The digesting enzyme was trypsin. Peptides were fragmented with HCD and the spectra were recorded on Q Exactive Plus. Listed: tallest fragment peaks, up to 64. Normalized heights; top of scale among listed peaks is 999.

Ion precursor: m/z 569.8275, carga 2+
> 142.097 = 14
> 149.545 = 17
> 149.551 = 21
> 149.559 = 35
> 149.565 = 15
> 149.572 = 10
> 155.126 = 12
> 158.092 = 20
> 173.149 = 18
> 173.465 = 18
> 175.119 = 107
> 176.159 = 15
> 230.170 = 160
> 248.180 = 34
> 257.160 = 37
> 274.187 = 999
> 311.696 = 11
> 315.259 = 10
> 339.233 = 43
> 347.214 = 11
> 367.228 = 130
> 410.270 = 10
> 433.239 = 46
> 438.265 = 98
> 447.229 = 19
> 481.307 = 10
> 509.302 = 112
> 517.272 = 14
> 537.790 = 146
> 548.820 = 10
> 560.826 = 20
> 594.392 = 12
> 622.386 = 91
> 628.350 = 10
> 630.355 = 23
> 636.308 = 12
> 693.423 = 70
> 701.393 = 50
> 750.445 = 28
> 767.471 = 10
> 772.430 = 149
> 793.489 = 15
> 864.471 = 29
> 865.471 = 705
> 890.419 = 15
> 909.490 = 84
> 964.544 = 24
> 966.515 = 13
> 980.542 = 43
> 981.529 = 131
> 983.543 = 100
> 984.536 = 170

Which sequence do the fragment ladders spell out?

With m/z 569.8275 and charge 2+, the precursor has a neutral mass of 1137.640 Da.

The y-ion series, read from the C-terminus, with a start of 19.018 (water plus a proton):
y1 175.119: +156.101 = R
y2 274.187: +99.068 = V
y ion 517.272: +243.085 = a gap, perhaps D + Q, or E + N, or G + W
y ion 630.355: +113.083 = L/I
y ion 701.393: +71.038 = A
y ion 772.430: +71.037 = A
Last y ion to MH+: 366.22 = H with the terminal +229.16

The b ions, taken from the N-terminus, build up from a proton (1.007):
b1 367.228: +366.221 = H with the terminal +229.16
b2 438.265: +71.037 = A
b3 509.302: +71.037 = A
b4 622.386: +113.084 = L/I
b5 693.423: +71.037 = A
b6 750.445: +57.022 = G
b7 865.471: +115.026 = D
b8 964.544: +99.073 = V
From the last b ion to the whole peptide (MH+ - H2O): 156.09 = R

Peptide matched to the spectrum: [TMT6plex]-HAALAGDVR, computed mass 1137.646 Da. Telling L from I takes more than these masses.

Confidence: near certain, 99%
Peak identities: y1-NH3 (158.092), y1 (175.119), cleaved tag (230.170), y2-NH3 (257.160), y2 (274.187), b4^2+ (311.696), a1 (339.233), b5^2+ (347.214), b1 (367.228), a2 (410.270), b7^2+ (433.239), b2 (438.265), a3 (481.307), b3 (509.302), y5 (517.272), precursor-H2O^2+ (560.826), a4 (594.392), b4 (622.386), y6 (630.355), b5 (693.423), y7 (701.393), b6 (750.445), y8 (772.430), b7 (865.471), b8 (964.544)